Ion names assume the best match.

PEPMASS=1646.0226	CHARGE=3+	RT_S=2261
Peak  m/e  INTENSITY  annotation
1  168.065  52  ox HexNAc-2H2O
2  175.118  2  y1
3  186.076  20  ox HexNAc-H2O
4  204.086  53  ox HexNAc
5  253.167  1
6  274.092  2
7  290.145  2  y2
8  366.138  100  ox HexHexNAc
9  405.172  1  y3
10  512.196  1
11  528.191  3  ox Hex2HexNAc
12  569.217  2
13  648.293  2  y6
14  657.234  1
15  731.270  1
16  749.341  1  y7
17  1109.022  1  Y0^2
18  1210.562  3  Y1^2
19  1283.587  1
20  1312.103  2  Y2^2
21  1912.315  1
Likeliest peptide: SLGSGGSVSQLFSNFTGSVDDR carrying about 2718 Da of N-glycan of unsettled composition, taking the precursor as the M+1 isotope peak
Confidence in the match: very likely, 90%

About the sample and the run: The digest was prepared with trypsin. Precursors were fragmented using HCD.